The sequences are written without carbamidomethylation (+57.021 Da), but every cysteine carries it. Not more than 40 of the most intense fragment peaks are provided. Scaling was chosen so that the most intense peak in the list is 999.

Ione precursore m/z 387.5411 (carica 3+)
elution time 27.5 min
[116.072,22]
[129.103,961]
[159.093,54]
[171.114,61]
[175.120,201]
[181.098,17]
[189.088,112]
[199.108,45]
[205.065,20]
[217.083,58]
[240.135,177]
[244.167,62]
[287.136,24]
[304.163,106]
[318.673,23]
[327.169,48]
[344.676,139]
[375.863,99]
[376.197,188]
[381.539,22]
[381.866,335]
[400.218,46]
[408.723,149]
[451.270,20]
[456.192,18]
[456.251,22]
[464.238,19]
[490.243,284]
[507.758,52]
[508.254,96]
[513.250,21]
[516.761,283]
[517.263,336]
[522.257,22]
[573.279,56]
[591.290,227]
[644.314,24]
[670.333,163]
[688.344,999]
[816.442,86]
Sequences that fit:
1) KSEKPTWER: very strong, 99%
Mods: none | Explained intensity: 67% | Protein match: Palmitoyltransferase ZDHHC7 (ZDHHC7, Q9NXF8) | Protein positions: 256-264 | Protein's organism: Homo sapiens | Stretches of unproven order: S2-E3
Fragment matches: 175.120 -> y1, 304.163 -> y2, 490.243 -> y3, 591.290 -> y4, 688.344 -> y5, 344.676 -> y5++, 816.442 -> y6, 408.723 -> y6++, 516.761 -> y8++, 287.136 -> y2-NH3, 573.279 -> y4-H2O, 670.333 -> y5-H2O, 464.238 -> y7-H2O++, 507.758 -> y8-H2O++, 199.108 -> b2-NH3, 327.169 -> b3-H2O, 456.251 -> b4-NH3, 381.539 -> precursor-H2O+++, 381.866 -> precursor-NH3+++, 189.088 -> int(SE-CO), 217.083 -> int(SE), 159.093 -> Imm-W, 517.263 -> y8++ isotope

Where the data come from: Species sampled: Homo sapiens. Acquired with HCD fragmentation.